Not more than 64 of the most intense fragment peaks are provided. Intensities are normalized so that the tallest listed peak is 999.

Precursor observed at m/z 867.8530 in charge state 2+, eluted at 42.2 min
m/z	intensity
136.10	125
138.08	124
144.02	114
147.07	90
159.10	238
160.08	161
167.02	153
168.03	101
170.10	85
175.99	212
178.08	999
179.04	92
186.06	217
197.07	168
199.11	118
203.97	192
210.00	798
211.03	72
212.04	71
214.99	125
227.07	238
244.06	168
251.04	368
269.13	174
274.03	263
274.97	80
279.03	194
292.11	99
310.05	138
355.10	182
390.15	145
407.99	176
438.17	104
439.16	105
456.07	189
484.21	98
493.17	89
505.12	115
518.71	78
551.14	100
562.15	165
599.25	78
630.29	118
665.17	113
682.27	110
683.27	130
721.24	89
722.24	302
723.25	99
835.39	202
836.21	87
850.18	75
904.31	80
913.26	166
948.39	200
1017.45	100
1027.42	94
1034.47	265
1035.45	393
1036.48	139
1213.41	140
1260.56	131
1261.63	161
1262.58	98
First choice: WGYDGENGPEHWC(cam)K (good)
Formula: C77H99N21O24S
Calculated mass: 1733.6893 Da
Mass error: +1.3 ppm
Intensity explained: 10%
Bond coverage: 7 of 13
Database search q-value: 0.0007
Precursor neutral mass: 1733.691 Da
Termini: one end was not made by the enzyme
Residues the ladder does not order: W1-G2, Y3-D4, G5-E6, G8-E10, W12-C13
Interpreted peaks: 244.06 b2 | 913.26 y7 | 1213.41 y10 | 136.10 Imm-Y | 630.29 y4 | 551.14 a5 | 1027.42 y8 | 147.07 y1 | 493.17 y3

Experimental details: The enzyme used for digestion was trypsin. Peptides were fragmented with HCD. Fragments were measured at unit resolution, so match them within 0.5 m/z.